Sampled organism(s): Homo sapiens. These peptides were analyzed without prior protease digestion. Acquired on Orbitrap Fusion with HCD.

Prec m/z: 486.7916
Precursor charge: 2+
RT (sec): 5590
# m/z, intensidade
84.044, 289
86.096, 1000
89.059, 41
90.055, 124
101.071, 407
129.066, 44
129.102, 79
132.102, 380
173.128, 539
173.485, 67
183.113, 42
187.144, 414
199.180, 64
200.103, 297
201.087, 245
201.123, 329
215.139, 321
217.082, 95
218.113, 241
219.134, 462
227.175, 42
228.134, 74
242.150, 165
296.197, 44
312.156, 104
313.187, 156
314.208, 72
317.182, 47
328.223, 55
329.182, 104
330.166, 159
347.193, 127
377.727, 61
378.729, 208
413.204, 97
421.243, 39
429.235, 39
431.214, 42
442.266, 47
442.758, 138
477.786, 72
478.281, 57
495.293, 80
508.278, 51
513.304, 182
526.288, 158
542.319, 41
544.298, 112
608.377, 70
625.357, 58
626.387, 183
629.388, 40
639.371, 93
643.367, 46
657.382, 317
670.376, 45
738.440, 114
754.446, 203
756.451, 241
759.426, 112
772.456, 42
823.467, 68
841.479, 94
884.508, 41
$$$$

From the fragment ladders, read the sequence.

Neutral mass 971.569 Da (precursor m/z 486.7916, 2+).

We read the y series from the C-terminus, starting from water plus a proton (19.018):
y1 132.102: +113.084 = L/I
y2 219.134: +87.032 = S
y3 347.193: +128.059 = Q
y? 772.456: +425.263 = an unresolved gap
MH+ exceeds the last y ion by 200.12, corresponding to a gap that may be L/I + S, or T + V (this step gives no order)

Beginning at a proton (1.007), read the b ions from the N-terminus:
b2 201.123: +200.116 = a gap that may be L/I + S, or T + V (this step gives no order)
b3 314.208: +113.085 = L/I
b4 442.266: +128.058 = Q
b5 513.304: +71.038 = A
b6 626.387: +113.083 = L/I
b7 754.446: +128.059 = Q
b8 841.479: +87.033 = S
Gap between the last b ion and the whole peptide (MH+, less water): 113.09 = L/I

Result: <gap 200.116>LQALQSL, incomplete where a mass is shown. Mass does not tell L from I, so L stands for either.

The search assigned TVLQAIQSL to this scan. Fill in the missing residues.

The gap of 200.116 is TV, calculated 200.116.
The peptide's calculated mass is 971.565 Da.

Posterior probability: 99%
Peak identities:
86.096  immonium L/I
173.128  a2
219.134  y2
101.071  immonium Q
132.102  y1
201.123  b2
200.103  internal QA
84.044  immonium Q-NH3
754.446  b7
626.387  b6
513.304  b5
242.150  internal LQ
330.166  y3-NH3
313.187  internal LQA
347.193  y3
329.182  y3-H2O
841.479  b8
495.293  b5-H2O
314.208  b3
477.786  parent-H2O²⁺
608.377  b6-H2O
823.467  b8-H2O
478.281  parent-NH3²⁺
442.266  b4
296.197  b3-H2O
772.456  y7
183.113  b2-H2O
Probably mixed in: TLISELVQA, charge 2, m/z 487.28; its peaks: y1 90.055, b2 215.139, y2 218.113, y3 317.182, b3 328.223, b5 544.298, b6 657.382, b7 756.451, y7 759.426, b8 884.508